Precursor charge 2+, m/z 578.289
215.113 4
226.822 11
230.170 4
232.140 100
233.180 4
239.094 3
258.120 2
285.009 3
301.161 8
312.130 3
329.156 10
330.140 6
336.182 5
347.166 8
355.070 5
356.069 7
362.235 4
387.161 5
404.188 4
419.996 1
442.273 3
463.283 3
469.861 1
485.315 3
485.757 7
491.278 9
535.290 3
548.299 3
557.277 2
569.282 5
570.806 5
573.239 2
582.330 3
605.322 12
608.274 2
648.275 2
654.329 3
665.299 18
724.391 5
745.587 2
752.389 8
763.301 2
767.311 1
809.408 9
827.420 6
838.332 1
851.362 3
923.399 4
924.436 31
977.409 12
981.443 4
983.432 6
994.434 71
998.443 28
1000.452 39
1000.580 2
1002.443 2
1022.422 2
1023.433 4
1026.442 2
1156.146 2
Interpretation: [TMTpro]-GEGGFGN[Deamidated]GR
Confidence: 99%
Chemical formula: C42[13C]7H75N13[15N]2O17
Calculated monoisotopic mass: 1154.5641 Da
Share of listed intensity explained: 47%
Bond coverage: 7 of 8
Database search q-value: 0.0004
Source protein: Secreted protein (Bd3572, Q6MHH2)
Position in protein: 264-272
Protein's organism: Bdellovibrio bacteriovorus
Order taken from the database: G8-R9
Assignments: 215.113: y_2-17, 232.140: y_2, 329.156: y_3-18, 330.140: y_3-17, 347.166: y_3, 362.235: b_1, 387.161: y_4-17, 404.188: y_4, 463.283: a_2, 491.278: b_2, 548.299: b_3, 569.282: precursor-18^2+, 605.322: b_4, 608.274: y_6, 648.275: y_7-17, 665.299: y_7, 724.391: a_5, 752.389: b_5, 809.408: b_6, 924.436: b_7

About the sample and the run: Peptides were generated by digestion with trypsin. Spectrometer: Orbitrap Fusion Lumos.